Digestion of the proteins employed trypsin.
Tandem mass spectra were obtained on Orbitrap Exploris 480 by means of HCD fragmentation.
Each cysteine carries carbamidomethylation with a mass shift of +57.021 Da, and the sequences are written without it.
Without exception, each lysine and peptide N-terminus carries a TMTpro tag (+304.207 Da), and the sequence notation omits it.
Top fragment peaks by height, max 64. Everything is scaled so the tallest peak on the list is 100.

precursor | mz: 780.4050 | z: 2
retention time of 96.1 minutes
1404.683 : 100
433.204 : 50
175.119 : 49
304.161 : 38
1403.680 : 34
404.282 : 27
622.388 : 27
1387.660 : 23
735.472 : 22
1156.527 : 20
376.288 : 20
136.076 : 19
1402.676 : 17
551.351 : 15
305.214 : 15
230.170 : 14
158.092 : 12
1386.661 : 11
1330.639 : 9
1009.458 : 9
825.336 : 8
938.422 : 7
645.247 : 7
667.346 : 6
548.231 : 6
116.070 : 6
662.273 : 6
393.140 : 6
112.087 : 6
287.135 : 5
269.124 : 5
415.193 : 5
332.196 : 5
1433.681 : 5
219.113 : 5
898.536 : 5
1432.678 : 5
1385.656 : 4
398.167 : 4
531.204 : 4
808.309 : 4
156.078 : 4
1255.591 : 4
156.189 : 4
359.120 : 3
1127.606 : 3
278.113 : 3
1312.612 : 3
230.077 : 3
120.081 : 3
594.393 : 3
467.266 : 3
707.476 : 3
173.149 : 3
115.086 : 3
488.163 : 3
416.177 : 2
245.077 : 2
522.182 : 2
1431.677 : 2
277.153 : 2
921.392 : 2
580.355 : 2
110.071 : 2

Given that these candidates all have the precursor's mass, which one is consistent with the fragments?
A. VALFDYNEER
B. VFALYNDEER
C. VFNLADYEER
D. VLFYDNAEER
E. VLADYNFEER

Choose B, VFALYNDEER. Matches among the b and y ions: 8 for A, 15 for B, 8 for C, 6 for D and 6 for E.

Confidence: very high
Assigned peaks: 175.119 y1, 304.161 y2, 433.204 y3, 548.231 y4, 662.273 y5, 825.336 y6, 938.422 y7, 1009.458 y8, 1156.527 y9, 404.282 b1, 551.351 b2, 622.388 b3, 735.472 b4, 898.536 b5, 1127.606 b7, 158.092 y1-NH3, 287.135 y2-NH3, 415.193 y3-H2O, 416.177 y3-NH3, 531.204 y4-NH3, 645.247 y5-NH3, 808.309 y6-NH3, 921.392 y7-NH3, 376.288 a1, 594.393 a3, 707.476 a4, 219.113 internal-FA, 230.077 internal-ND, 245.077 internal-DE, 277.153 internal-LY, 278.113 internal-YN, 332.196 internal-FAL, 359.120 internal-NDE, 393.140 internal-YND, 488.163 internal-NDEE, 522.182 internal-YNDE, 112.087 imm R-NH3, 120.081 imm F, 136.076 imm Y, 305.214 whole tag